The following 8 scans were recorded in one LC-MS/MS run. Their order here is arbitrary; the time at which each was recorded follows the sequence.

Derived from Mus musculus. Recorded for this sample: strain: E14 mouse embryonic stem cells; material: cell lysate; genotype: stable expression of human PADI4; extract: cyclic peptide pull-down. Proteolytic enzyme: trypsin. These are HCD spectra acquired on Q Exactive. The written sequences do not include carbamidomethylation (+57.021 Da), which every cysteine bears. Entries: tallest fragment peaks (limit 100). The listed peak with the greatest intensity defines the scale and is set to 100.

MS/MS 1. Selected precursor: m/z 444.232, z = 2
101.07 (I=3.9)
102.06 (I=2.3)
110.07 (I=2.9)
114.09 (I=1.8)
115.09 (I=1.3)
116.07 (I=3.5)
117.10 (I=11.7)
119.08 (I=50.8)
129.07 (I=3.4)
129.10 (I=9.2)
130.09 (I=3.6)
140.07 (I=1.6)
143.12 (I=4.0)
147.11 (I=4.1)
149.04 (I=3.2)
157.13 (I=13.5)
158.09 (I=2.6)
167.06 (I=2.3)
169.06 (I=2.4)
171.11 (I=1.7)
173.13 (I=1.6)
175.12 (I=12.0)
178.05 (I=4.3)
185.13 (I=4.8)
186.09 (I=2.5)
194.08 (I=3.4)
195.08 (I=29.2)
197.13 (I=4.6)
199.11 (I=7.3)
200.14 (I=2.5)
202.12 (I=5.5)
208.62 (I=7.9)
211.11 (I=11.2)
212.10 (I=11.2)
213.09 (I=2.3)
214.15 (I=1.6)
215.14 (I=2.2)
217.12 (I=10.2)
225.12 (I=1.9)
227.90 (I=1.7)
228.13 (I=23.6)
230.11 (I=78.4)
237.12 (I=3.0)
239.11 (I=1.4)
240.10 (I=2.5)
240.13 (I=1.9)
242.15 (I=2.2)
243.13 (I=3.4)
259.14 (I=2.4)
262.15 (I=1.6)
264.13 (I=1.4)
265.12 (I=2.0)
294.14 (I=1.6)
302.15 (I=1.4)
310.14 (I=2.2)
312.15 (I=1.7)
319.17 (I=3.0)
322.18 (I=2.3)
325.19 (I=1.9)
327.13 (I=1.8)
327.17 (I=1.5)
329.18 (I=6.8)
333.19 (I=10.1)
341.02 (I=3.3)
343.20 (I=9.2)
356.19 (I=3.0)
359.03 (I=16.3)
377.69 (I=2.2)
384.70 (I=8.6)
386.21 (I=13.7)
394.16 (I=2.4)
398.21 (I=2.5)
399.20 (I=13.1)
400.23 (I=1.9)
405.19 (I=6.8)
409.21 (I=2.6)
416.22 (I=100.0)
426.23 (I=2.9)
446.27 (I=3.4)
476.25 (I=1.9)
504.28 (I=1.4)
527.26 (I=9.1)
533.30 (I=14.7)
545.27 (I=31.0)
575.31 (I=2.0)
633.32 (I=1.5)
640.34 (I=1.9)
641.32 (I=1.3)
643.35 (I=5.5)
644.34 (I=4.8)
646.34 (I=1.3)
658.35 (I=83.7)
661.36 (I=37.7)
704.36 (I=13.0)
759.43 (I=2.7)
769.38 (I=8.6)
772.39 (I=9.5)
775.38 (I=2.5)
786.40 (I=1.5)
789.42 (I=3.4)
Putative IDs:
1. TQIEPGSR (99%)
Interpreted peaks:
imm Q: 101.07
imm E: 102.06
y1-NH3: 158.09
y1: 175.12
a2: 202.12
y4^2+: 208.62
b2-H2O: 212.10
b2-NH3: 213.09
int QI-CO: 214.15
int IE-CO: 215.14
int IE-H2O: 225.12
b2: 230.11
int QI: 242.15
int IE: 243.13
y2: 262.15
y5-H2O^2+: 264.13
y3-NH3: 302.15
y3: 319.17
b3-H2O: 325.19
b3: 343.20
y7-H2O^2+: 384.70
y4-H2O: 398.21
y4-NH3: 399.20
y4: 416.22
y5-H2O: 527.26
y5: 545.27
y6-H2O: 640.34
y6-NH3: 641.32
y6: 658.35
y7-NH3: 769.38
y7: 786.40
RT: 29.3 min

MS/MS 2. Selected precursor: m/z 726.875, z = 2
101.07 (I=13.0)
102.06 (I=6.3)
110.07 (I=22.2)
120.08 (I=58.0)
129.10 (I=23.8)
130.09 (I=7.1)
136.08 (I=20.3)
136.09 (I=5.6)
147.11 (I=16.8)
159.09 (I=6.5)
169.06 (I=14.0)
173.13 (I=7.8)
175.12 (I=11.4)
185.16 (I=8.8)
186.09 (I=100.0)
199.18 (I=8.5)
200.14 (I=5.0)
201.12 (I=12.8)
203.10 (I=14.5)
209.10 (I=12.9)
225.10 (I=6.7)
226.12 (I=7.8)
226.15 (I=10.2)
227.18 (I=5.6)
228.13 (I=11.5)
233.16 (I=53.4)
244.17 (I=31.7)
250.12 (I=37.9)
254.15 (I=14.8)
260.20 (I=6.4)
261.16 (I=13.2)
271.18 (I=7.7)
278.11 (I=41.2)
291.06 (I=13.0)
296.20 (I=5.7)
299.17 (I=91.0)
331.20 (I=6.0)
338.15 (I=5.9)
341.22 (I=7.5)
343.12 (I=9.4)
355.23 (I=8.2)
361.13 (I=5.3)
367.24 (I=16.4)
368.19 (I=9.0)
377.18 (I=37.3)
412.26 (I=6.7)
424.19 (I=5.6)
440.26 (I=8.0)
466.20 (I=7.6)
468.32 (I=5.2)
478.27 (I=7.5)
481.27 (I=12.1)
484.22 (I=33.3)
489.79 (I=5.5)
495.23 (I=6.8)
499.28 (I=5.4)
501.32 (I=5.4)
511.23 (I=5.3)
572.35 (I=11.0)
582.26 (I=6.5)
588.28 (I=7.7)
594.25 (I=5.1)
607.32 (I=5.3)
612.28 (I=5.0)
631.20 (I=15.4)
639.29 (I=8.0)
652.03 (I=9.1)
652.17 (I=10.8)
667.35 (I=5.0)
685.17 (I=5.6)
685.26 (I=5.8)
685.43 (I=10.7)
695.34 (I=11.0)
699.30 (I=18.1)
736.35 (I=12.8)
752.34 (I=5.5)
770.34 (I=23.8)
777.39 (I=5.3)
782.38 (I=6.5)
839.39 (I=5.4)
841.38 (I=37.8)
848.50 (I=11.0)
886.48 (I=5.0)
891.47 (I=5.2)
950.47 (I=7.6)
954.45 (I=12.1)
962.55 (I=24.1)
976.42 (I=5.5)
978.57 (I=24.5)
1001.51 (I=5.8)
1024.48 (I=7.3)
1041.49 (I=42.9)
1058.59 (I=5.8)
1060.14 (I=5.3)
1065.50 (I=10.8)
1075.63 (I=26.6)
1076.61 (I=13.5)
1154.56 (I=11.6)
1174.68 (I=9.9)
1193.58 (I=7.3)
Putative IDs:
1. ANLLSLAASQHSGPS (99%)
Interpreted peaks:
imm Q: 101.07
imm H: 110.07
b2-NH3: 169.06
b2: 186.09
y2: 203.10
a3: 271.18
b3: 299.17
int NLL: 341.22
b4: 412.26
y5-H2O: 466.20
b5-H2O: 481.27
y5: 484.22
b5: 499.28
y6: 612.28
y7: 699.30
y8-H2O: 752.34
y8: 770.34
y9: 841.38
y11: 1041.49
RT: 56.4 min

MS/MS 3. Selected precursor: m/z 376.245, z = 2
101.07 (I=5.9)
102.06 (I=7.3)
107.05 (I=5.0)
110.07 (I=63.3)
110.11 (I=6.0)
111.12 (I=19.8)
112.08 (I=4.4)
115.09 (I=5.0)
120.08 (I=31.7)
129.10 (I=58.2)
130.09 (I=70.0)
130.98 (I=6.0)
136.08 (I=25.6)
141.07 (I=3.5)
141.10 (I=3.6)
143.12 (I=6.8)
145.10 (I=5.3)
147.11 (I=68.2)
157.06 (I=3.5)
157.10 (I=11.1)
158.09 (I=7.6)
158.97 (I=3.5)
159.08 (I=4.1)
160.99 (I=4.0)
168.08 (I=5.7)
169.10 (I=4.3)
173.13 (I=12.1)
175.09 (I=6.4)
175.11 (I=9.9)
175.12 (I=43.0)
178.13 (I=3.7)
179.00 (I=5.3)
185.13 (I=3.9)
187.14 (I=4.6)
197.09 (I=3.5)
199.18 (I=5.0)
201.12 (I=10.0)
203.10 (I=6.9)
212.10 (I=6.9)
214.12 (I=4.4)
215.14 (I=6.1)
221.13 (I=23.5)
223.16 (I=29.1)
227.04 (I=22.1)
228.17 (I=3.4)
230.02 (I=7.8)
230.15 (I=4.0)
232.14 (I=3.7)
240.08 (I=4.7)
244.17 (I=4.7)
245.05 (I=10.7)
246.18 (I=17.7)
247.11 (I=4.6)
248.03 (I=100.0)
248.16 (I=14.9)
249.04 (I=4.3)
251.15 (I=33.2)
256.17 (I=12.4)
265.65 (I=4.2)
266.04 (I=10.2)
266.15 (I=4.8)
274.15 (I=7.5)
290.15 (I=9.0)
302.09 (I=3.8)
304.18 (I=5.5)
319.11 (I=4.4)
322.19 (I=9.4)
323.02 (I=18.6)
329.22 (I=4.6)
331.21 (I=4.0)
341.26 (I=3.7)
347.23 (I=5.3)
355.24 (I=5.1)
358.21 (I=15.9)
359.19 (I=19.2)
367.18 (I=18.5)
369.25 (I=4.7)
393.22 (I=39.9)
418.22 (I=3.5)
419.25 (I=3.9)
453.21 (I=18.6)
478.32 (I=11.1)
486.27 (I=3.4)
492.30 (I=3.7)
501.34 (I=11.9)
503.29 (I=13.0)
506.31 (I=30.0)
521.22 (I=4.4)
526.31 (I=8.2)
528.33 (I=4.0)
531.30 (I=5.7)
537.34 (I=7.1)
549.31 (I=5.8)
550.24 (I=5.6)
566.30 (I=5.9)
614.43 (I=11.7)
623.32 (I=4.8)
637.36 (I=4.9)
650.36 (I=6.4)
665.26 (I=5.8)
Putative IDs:
1. HLAAIVK (99%)
Interpreted peaks:
imm H: 110.07
y1-H2O: 129.10
y1-NH3: 130.09
y1: 147.11
a2: 223.16
y2-H2O: 228.17
y2: 246.18
b2: 251.15
int LAA: 256.17
b3-H2O: 304.18
b3: 322.19
int AAIV: 355.24
int LAAI: 369.25
b4: 393.22
a5: 478.32
y5: 501.34
b5: 506.31
y6: 614.43
RT: 35.6 min

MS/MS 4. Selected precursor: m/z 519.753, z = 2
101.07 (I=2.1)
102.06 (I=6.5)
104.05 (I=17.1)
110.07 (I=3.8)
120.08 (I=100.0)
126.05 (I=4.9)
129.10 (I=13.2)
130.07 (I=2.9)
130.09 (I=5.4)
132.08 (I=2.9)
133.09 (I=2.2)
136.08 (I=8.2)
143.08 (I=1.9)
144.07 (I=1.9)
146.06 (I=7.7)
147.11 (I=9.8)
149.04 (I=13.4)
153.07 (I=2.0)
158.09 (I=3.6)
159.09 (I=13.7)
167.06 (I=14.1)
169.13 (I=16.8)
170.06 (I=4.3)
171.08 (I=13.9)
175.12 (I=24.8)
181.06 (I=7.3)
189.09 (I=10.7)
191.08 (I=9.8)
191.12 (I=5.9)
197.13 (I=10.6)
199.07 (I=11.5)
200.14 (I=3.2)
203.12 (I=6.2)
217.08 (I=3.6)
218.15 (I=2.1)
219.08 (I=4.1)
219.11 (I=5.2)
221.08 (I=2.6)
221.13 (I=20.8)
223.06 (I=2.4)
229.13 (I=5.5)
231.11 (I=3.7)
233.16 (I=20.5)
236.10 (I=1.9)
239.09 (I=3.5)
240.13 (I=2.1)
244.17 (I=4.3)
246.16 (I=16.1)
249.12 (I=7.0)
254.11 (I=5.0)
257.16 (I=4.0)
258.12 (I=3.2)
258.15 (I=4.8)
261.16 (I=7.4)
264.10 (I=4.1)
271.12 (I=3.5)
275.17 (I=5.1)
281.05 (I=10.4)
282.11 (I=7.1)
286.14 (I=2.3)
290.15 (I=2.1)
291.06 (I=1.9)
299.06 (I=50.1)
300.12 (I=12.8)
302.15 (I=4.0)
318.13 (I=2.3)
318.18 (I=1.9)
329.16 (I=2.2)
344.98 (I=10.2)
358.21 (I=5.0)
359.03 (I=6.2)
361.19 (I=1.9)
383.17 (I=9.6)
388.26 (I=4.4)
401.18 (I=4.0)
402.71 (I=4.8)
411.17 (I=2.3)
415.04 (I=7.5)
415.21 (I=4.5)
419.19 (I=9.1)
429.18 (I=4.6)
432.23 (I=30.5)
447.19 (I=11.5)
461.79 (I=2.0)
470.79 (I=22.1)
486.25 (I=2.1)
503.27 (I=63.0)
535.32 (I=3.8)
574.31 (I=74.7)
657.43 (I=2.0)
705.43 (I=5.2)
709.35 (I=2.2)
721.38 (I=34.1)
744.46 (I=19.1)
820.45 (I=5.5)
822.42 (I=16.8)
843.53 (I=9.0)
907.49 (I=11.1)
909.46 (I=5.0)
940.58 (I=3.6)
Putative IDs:
1. ESTFAAWAR (99%)
Interpreted peaks:
a1: 102.06
imm F: 120.08
int AA: 143.08
y1-NH3: 158.09
imm W: 159.09
y1: 175.12
a2: 189.09
int FA-CO: 191.12
b2-H2O: 199.07
b2: 217.08
int FA: 219.11
int TF-CO: 221.13
y2-NH3: 229.13
int TF-H2O: 231.11
y2: 246.16
int TF: 249.12
int AW: 258.12
int FAA: 290.15
b3-H2O: 300.12
b3: 318.13
int AAW: 329.16
y6^2+: 361.19
y7-H2O^2+: 402.71
y3-NH3: 415.21
y3: 432.23
b4-H2O: 447.19
y4-NH3: 486.25
y4: 503.27
y5: 574.31
y6: 721.38
y7: 822.42
y8: 909.46
RT: 55.6 min

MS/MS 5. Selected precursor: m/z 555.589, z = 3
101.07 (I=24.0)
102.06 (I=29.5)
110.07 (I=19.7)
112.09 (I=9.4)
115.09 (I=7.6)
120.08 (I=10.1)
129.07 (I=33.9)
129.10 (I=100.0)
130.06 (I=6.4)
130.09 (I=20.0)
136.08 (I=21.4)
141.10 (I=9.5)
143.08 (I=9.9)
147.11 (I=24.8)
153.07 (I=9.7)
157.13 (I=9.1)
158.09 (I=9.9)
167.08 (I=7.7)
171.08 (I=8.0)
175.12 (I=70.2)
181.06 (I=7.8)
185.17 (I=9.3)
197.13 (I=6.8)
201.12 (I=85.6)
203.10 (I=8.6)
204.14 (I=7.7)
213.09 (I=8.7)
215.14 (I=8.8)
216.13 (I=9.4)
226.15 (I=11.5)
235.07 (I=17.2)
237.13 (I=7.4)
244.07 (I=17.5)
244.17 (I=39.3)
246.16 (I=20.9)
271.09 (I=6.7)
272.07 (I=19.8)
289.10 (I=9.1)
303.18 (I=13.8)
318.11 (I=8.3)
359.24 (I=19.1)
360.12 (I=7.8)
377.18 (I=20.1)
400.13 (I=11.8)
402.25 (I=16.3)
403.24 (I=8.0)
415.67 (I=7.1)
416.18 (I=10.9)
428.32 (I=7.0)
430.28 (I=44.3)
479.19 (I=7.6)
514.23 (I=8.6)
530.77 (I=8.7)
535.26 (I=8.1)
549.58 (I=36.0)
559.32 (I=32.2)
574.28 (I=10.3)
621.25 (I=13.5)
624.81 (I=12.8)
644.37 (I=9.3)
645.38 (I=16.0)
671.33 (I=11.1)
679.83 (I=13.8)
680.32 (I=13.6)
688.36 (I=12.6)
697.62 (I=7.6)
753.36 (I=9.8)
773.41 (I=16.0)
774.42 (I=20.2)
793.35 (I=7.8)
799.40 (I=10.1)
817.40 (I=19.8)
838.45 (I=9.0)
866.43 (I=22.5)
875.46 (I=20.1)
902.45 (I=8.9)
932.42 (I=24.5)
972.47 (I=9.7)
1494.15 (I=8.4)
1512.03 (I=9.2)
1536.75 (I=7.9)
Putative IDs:
1. QCQTSKDEEEALAR (99%)
Interpreted peaks:
a1: 101.07
imm E: 102.06
imm R-NH3: 112.09
y1-NH3: 158.09
y1: 175.12
y2: 246.16
b2-H2O: 271.09
b2-NH3: 272.07
b2: 289.10
y3: 359.24
b3-NH3: 400.13
b7-H2O^2+: 415.67
y4: 430.28
y9^2+: 530.77
parent-H2O^3+: 549.58
y5: 559.32
y10^2+: 574.28
y11^2+: 624.81
y6-NH3: 671.33
y12-H2O^2+: 679.83
y12-NH3^2+: 680.32
y6: 688.36
y7-H2O: 799.40
y7: 817.40
y8: 932.42
RT: 36.8 min

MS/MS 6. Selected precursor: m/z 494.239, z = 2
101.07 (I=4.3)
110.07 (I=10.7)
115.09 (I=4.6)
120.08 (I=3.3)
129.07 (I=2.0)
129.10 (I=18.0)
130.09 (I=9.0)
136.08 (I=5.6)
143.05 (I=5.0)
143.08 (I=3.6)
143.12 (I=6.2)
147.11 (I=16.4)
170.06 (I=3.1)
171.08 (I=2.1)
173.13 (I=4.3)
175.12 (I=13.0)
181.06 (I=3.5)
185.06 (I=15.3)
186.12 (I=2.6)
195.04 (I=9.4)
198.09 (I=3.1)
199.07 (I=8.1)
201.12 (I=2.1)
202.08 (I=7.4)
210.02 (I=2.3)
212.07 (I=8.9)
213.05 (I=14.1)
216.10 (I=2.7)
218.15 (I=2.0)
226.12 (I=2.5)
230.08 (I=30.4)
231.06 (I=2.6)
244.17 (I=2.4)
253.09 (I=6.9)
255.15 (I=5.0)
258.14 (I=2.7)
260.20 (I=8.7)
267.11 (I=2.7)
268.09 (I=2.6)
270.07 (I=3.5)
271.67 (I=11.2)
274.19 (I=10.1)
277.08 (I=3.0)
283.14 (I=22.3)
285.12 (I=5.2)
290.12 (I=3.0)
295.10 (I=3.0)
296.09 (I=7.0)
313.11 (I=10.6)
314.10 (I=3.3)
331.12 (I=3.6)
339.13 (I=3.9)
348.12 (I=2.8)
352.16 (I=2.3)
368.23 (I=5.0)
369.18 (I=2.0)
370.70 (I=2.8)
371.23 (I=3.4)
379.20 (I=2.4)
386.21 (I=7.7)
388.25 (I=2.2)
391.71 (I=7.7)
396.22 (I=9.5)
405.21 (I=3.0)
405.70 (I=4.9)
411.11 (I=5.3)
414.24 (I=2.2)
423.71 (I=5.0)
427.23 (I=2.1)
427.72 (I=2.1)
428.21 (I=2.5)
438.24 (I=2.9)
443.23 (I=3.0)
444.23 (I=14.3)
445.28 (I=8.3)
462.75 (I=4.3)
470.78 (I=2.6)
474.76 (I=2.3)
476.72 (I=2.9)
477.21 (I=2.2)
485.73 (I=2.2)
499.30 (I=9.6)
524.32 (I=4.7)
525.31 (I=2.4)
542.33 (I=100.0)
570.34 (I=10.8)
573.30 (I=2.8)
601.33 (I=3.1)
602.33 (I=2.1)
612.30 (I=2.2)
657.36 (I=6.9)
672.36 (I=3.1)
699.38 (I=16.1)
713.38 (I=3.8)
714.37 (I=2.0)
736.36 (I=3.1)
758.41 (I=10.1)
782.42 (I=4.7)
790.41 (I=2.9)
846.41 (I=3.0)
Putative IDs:
1. DNTDPGQLK (99%)
Interpreted peaks:
imm Q: 101.07
y1-H2O: 129.10
y1-NH3: 130.09
y1: 147.11
int NT-H2O: 198.09
a2: 202.08
b2-H2O: 212.07
b2-NH3: 213.05
int NT: 216.10
b2: 230.08
y2: 260.20
y5^2+: 271.67
int PGQ: 283.14
b3-H2O: 313.11
b3-NH3: 314.10
b3: 331.12
y7-H2O^2+: 370.70
y3-NH3: 371.23
y3: 388.25
int PGQL: 396.22
y8-H2O^2+: 427.72
y8-NH3^2+: 428.21
y4: 445.28
parent-NH3^2+: 485.73
y5: 542.33
y6: 657.36
y7: 758.41
RT: 32.1 min

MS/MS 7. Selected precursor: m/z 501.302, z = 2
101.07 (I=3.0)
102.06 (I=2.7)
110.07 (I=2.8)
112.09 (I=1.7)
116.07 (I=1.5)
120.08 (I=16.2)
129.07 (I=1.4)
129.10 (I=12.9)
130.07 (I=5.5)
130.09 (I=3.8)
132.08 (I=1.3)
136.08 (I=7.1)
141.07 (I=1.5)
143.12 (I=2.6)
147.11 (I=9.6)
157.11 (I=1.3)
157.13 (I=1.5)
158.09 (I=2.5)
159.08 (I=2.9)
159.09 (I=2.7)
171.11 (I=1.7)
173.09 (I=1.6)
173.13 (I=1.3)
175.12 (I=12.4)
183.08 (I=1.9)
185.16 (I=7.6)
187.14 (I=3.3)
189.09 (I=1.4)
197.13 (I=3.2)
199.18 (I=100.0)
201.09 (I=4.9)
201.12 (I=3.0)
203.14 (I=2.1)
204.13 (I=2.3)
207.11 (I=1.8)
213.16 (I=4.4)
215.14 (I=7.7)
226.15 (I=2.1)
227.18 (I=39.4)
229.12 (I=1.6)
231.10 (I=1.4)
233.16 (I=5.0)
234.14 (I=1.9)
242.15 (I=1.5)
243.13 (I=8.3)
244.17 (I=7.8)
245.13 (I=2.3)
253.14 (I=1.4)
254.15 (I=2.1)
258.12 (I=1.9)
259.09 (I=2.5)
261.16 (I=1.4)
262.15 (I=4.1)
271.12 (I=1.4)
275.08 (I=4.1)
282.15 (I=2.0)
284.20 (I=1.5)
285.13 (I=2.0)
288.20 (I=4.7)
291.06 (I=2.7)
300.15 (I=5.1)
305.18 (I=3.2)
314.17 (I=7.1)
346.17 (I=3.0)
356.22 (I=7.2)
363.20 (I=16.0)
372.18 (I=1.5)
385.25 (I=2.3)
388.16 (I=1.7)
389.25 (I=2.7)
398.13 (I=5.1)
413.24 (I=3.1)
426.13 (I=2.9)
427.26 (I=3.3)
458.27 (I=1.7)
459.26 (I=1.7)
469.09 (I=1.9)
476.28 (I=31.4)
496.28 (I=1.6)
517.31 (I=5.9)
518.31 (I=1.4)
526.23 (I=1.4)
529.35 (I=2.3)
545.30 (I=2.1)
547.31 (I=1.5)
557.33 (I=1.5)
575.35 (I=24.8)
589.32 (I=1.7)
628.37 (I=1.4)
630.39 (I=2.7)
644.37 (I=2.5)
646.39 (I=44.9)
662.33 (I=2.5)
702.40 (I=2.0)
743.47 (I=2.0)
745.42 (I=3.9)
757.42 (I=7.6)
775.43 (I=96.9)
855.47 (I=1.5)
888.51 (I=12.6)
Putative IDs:
1. LLEAVLTSR (99%)
Interpreted peaks:
imm E: 102.06
imm R-NH3: 112.09
int AV-CO: 143.12
y1-H2O: 157.11
y1-NH3: 158.09
int AV: 171.11
int EA-CO: 173.09
y1: 175.12
int EA-H2O: 183.08
int VL-CO: 185.16
int LT-CO: 187.14
int TS: 189.09
int LT-H2O: 197.13
a2: 199.18
int EA: 201.09
int VL: 213.16
int LT: 215.14
b2: 227.18
int LE: 243.13
y2-NH3: 245.13
y2: 262.15
int EAV-H2O: 282.15
int AVL: 284.20
int EAV: 300.15
int LEA: 314.17
y3-NH3: 346.17
b3: 356.22
y3: 363.20
int AVLT: 385.25
int LEAV: 413.24
b4: 427.26
y4-H2O: 458.27
y4-NH3: 459.26
y4: 476.28
y5: 575.35
y6-H2O: 628.37
y6: 646.39
y7-H2O: 757.42
y7: 775.43
y8: 888.51
RT: 54.9 min

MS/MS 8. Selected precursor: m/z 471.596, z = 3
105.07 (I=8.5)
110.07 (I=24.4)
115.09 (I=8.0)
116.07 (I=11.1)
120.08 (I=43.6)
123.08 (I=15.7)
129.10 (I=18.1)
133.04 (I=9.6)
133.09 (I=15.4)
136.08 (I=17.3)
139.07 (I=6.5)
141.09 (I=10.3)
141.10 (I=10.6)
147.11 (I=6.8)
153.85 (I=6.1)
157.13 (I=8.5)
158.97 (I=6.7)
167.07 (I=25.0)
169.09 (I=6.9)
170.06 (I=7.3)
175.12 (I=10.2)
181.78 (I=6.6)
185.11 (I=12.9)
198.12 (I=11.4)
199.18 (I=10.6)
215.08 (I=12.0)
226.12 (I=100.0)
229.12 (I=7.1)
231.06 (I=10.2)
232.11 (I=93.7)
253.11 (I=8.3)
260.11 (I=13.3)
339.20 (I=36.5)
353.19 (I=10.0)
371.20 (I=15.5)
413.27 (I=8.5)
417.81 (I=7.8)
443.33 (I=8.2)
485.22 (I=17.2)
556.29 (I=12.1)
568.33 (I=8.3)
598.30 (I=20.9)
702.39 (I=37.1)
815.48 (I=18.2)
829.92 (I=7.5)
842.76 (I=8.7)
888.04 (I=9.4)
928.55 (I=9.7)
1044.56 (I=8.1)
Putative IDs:
1. CVPQIIAFLHSK (99%)
Interpreted peaks:
imm H: 110.07
imm F: 120.08
y1-H2O: 129.10
a1: 133.04
y1: 147.11
int PQ-CO: 198.12
int PQ: 226.12
a2: 232.11
b2: 260.11
int PQI: 339.20
y3-H2O: 353.19
y3: 371.20
b4: 485.22
y10-H2O^2+: 568.33
b5: 598.30
y6: 702.39
y7: 815.48
y8: 928.55
RT: 64.8 min